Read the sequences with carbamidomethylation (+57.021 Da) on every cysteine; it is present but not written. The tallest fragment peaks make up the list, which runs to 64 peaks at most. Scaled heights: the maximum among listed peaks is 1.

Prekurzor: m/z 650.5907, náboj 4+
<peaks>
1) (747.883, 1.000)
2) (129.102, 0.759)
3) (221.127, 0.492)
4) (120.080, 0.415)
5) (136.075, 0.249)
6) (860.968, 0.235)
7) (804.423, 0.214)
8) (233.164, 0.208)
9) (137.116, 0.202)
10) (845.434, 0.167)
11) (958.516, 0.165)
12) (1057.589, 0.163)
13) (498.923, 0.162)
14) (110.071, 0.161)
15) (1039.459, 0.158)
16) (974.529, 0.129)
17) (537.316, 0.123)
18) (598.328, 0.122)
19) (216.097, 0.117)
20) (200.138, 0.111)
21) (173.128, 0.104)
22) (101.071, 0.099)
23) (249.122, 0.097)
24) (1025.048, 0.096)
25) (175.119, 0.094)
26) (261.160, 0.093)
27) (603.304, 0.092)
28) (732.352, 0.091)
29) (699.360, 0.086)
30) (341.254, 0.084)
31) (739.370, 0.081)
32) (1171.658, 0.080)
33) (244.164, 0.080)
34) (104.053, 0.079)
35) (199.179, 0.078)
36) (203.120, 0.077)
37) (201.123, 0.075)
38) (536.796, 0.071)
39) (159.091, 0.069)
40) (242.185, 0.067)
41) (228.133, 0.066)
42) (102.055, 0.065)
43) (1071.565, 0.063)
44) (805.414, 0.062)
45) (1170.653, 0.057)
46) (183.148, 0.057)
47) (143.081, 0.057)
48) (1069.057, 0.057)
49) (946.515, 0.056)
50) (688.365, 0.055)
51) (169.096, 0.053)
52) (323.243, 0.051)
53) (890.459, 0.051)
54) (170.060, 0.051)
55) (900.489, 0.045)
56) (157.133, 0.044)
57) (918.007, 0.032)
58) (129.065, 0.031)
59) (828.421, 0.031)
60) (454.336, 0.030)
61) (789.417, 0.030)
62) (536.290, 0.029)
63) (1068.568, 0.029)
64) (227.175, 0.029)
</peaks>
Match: TFNTSTGGLLLPSDTKRSQIYGSR
Confidence: very likely
Lower-ranked matches: none
Calculated monoisotopic mass: 2598.3402 Da | Precursor mass error: -2.5 ppm | Share of listed intensity explained: 48% | Species: Homo sapiens | Order not fixed by the main ion series: T1-F2, N3-T4, G7-L9, S13-D14, T15-S23
Fragment matches: y(13)++ = 747.883; a(2) = 221.127; imm(F) = 120.080; imm(Y) = 136.075; y(15)++ = 860.968; y(14)++ = 804.423; y(13)+++ = 498.923; y(18)++ = 974.529; y(10)++ = 598.328; int NT = 216.097; imm(Q) = 101.071; b(2) = 249.122; y(19)++ = 1025.048; y(1) = 175.119; y(12)++ = 699.360; y(13)-NH3++ = 739.370; int LL-CO = 199.179; int GGL = 228.133; y(20)++ = 1068.568; int LL = 227.175

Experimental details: The sample was taken from Homo sapiens. Experimental condition: material: cell lysate; method: SILAC, Q Exactive; silac pair: MCF-10A vs MCF-7. Digest: trypsin. Fragmentation method: HCD.